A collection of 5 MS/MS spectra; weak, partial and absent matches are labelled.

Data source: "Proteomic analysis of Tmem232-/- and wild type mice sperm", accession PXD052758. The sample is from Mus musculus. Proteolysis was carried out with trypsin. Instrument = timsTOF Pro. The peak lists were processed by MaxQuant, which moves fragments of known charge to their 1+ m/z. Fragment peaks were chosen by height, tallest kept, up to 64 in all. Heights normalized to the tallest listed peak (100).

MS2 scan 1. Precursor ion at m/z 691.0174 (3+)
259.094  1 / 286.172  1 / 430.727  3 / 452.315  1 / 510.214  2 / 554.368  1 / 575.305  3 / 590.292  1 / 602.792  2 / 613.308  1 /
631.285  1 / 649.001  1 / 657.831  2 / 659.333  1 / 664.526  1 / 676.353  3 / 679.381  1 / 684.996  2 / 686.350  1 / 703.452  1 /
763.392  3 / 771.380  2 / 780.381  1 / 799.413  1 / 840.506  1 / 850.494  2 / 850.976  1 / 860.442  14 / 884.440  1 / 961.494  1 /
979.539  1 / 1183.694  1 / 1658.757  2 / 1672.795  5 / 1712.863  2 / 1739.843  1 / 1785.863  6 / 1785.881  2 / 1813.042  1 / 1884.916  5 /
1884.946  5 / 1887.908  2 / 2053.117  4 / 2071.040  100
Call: SVVLMSHLGRPDGIPMPDK with a sodium ion in place of a proton (+21.982 Da) (unlocalised) (tentative)
Measured neutral mass: 2070.030 Da
Fragment annotation: 2071.040 [prec+], 1884.946 [y17+], 1672.795 [y15+], 1785.881 [y16+], 1712.863 [b16+], 657.831 [b12++], 771.380 [y14++], 602.792 [y11++], 686.350 [b13++], 884.440 [y16-H2O++], 659.333 [y12++]

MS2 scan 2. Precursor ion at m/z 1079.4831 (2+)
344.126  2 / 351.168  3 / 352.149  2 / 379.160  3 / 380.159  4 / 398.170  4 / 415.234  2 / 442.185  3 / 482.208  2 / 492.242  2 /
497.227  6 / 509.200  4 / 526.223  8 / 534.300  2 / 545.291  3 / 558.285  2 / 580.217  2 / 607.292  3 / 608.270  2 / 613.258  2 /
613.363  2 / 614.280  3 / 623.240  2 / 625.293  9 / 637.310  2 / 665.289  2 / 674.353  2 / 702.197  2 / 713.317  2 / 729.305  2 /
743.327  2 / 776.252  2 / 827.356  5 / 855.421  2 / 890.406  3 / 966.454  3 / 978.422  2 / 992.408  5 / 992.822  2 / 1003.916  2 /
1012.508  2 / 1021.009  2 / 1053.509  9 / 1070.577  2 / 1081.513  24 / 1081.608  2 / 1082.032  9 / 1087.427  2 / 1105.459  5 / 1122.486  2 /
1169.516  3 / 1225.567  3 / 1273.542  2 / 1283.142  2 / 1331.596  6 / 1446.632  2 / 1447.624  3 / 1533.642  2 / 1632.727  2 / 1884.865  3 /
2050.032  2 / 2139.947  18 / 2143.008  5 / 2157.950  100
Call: QSYFVSDYDPTIEDSYTK (good)
Modified residues: none
Calculated monoisotopic mass: 2156.9426 Da
Precursor mass error: +4.2 ppm
Bond coverage: 7 of 17
Protein: Ras-related protein R-Ras (Rras, P10833)
Protein's organism: Mus musculus
Measured neutral mass: 2156.952 Da
Specificity: one end was not made by the enzyme
Fragment annotation: 2157.950 [prec+], 1053.509 [y9+], 625.293 [b5+], 526.223 [b4+], 1331.596 [y11+], 827.356 [b7+], 1105.459 [b9+], 509.200 [b4-NH3+], 380.159 [int. SYF-H2O], 398.170 [int. SYF], 890.406 [y15++], 607.292 [b5-H2O+], 351.168 [a3+], 379.160 [b3+], 1447.624 [y12+ 13C], 855.421 [y7+], 352.149 [int. SYT], 608.270 [b5-NH3+], 1446.632 [y12+], 1087.427 [b9-H2O+], 1632.727 [y14+], 1533.642 [y13+]

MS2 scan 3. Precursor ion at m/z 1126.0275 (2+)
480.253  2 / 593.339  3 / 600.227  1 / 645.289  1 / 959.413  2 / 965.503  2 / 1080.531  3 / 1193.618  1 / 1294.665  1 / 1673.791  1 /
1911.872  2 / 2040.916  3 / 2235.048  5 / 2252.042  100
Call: IVEM(ox)GD(-h2o)ENATLDGTDVLFTGR (speculative); IVEM(ox)GDE(-h2o)NATLDGTDVLFTGR (speculative); IVE(-h2o)M(ox)GDENATLDGTDVLFTGR (speculative)
Positional isomers that this scan does not fully resolve.
Measured neutral mass: 2250.040 Da
Fragment annotation for the leading candidate: 593.339 [y5+], 1080.531 [y10+], 480.253 [y4+], 965.503 [y9+], 1294.665 [y12+], 1193.618 [y11+]

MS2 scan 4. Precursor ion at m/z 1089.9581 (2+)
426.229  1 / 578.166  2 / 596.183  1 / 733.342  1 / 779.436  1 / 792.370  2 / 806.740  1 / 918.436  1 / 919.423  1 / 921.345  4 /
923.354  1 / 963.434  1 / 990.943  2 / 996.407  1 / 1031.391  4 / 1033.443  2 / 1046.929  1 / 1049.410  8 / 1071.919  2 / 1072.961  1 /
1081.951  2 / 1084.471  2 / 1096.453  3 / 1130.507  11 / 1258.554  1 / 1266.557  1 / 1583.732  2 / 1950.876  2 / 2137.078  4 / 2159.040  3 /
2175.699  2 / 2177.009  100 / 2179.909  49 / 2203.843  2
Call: STC(cam)SC(cam)PDLQPN(deam)GQDLGESGR (good)
Modified residues: carbamidomethylation on C3, carbamidomethylation on C5 and deamidation on N11
Calculated monoisotopic mass: 2177.8954 Da
Precursor mass error: +2.9 ppm
Bond coverage: 6 of 19
Protein: Nardilysin (Nrdc, Q8BHG1)
Protein's organism: Mus musculus
Measured neutral mass: 2177.902 Da
Fragment annotation: 1130.507 [y11+], 1049.410 [b9+], 1031.391 [b9-H2O+], 921.345 [b8+], 792.370 [y15++], 578.166 [b5-H2O+], 1033.443 [y10+], 1583.732 [y15+], 596.183 [b5+], 918.436 [y9+], 1258.554 [y12+], 733.342 [y7+]

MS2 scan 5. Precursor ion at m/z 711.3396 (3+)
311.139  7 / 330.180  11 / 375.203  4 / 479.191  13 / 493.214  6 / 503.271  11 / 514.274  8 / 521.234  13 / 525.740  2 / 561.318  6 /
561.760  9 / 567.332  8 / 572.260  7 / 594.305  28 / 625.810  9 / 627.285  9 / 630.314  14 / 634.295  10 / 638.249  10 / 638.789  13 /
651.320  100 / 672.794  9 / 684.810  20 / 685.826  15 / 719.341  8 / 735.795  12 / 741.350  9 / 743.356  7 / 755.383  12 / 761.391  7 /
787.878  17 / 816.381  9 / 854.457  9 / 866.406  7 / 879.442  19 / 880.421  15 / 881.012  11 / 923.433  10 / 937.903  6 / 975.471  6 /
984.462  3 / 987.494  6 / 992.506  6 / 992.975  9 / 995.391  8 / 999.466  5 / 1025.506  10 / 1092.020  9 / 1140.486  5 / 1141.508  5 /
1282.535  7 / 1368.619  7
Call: PDGTEHGDFLALDLGGTNFR (good)
Modified residues: none
Calculated monoisotopic mass: 2130.9970 Da
Precursor mass error: -0.0 ppm
Bond coverage: 5 of 19
Protein: Hexokinase-1 (Hk1, P17710)
Protein's organism: Mus musculus
Measured neutral mass: 2130.997 Da
Specificity: one end was not made by the enzyme
Fragment annotation: 651.320 [y6+], 594.305 [y5+], 684.810 [b13++], 879.442 [y8+], 923.433 [y17-NH3++], 634.295 [y6-NH3+], 741.350 [b14++], 627.285 [b12++], 1368.619 [b13+], 975.471 [y9-NH3+], 992.506 [y9+], 1140.486 [b11+]